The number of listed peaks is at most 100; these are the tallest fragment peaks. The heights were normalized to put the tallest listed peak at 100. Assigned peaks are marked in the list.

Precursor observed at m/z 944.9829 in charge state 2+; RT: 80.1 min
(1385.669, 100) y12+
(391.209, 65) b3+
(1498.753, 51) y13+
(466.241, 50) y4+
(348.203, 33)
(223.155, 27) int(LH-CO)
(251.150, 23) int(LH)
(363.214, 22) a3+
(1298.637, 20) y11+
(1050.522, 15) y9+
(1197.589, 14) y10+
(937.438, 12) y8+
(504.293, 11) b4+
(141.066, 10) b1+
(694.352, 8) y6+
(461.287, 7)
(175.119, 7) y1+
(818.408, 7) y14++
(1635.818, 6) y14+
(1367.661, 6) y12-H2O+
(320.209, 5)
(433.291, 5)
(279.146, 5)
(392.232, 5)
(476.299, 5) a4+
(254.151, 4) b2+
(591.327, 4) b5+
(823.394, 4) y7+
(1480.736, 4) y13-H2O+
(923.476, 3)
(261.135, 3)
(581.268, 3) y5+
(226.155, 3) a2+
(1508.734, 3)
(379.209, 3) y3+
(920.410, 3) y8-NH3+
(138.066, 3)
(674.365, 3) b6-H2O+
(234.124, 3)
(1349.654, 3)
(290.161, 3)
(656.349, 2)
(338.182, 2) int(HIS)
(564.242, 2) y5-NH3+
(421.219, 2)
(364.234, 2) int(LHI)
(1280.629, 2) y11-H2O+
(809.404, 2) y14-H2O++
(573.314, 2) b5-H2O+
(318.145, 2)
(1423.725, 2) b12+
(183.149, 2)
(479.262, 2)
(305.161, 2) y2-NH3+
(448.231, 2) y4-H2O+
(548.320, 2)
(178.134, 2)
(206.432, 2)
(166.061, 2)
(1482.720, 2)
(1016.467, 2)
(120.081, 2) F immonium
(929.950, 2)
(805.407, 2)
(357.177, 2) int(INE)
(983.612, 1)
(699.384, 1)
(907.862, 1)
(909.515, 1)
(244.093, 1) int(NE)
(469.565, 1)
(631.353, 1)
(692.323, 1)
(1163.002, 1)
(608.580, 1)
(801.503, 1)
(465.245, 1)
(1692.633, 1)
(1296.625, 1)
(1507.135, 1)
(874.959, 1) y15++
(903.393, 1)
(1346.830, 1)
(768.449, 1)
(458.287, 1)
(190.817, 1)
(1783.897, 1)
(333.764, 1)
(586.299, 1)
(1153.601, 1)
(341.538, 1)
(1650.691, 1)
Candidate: [Carbamyl]-PLHISTFINELDSGFR, probability 0.99
Molecular formula: C85H129N23O26; Calculated monoisotopic mass: 1887.9479 Da; Error: +1.8 ppm; Backbone bonds with an ion: 14 of 15; Stretches of unproven order: G14-F15

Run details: This one is from Homo sapiens. Sample details: clinical group: histologically normal; time: adult; material: CD4+ T cells; extract: basic reversed-phase peptide fractionation; method: basic reversed-phase fractionation, LTQ Orbitrap Elite; fraction: 02. Enzyme used for proteolysis: trypsin. Fragmentation = HCD.